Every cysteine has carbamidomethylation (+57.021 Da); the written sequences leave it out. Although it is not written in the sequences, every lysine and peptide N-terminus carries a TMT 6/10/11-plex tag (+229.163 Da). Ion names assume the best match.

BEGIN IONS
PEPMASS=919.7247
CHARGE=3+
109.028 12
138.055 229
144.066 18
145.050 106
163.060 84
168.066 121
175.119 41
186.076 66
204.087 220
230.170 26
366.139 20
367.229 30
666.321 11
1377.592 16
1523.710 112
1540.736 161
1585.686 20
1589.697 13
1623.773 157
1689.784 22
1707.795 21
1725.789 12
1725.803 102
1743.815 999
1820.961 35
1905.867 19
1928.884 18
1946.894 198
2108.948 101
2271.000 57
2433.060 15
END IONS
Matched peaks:
y1: 175.119
y6: 666.321
b1: 367.229
HexNAc fragment: 138.055
HexNAc fragment: 144.066
HexNAc-2H2O: 168.066
HexNAc-H2O: 186.076
HexNAc: 204.087
HexHexNAc: 366.139
Y0: 1540.736
Y1: 1743.815
Y2: 1946.894
Y3: 2108.948
Y4: 2271.000
Y5: 2433.060
whole tag: 230.170
Proposed sequence: HSN(HexNAc2Hex5)GSYSAFGER
Estimated confidence: 90%
PTMs: an N-glycan of composition HexNAc2Hex5 on N3; Formula: C109[13C]4H174N21[15N]O57; Calculated monoisotopic mass: 2756.1498 Da; Intensity explained: 76%; Order taken from the database: S2-Y6, S7-E11

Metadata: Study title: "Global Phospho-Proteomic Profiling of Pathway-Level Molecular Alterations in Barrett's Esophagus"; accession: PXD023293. Source organism: Homo sapiens. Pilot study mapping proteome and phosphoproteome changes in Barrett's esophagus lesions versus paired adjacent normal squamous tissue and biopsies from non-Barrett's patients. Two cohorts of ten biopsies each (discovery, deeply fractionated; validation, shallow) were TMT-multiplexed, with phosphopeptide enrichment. The digesting enzyme was trypsin. MS instrument: Q Exactive HF-X. The software merged each recognised isotope cluster into one peak at charge 1.